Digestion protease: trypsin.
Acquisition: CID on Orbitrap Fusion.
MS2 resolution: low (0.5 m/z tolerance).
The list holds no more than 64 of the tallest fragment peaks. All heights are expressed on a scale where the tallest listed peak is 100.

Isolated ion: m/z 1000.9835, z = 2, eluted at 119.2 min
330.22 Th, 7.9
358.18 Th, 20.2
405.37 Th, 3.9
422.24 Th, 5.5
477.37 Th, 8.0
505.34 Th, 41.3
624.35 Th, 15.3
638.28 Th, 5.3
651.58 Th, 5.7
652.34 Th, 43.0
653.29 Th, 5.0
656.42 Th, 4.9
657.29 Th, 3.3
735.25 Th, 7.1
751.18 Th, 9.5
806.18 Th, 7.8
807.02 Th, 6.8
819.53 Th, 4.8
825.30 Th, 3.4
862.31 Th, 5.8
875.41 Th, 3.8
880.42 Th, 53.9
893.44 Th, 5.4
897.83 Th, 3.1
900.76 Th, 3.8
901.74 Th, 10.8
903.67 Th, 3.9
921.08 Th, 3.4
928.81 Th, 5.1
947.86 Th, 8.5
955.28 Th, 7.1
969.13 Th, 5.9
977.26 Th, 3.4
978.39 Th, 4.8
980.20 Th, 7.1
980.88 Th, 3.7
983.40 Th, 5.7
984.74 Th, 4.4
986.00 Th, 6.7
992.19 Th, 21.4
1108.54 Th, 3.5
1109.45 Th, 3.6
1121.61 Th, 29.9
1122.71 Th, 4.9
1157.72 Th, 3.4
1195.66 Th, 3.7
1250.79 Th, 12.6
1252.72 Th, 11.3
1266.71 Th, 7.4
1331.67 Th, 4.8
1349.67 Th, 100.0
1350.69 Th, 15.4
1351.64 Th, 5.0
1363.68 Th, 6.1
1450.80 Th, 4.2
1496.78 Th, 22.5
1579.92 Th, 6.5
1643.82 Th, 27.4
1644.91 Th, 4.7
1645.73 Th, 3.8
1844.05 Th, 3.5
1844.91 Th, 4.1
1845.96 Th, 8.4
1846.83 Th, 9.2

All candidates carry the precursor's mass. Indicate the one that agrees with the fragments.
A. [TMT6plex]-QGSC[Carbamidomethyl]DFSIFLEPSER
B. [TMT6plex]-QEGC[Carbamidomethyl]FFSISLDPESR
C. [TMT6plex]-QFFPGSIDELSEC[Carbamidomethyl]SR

[TMT6plex]-QFFPGSIDELSEC[Carbamidomethyl]SR, candidate C.

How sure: confident
Assigned peaks:
mz,ion
422.24,y3
638.28,y5
751.18,y6
880.42,y7
1108.54,y9
1195.66,y10
1252.72,y11
1349.67,y12
1496.78,y13
1643.82,y14
358.18,b1
505.34,b2
652.34,b3
893.44,b6
1121.61,b8
1250.79,b9
1363.68,b10
1450.80,b11
1579.92,b12
862.31,y7-H2O
978.39,y8-NH3
1331.67,y12-H2O
875.41,b6-H2O
330.22,a1
477.37,a2
624.35,a3
992.19,prec-H2O++
653.29,b3 13C
1122.71,b8 13C
1350.69,y12 13C
1644.91,y14 13C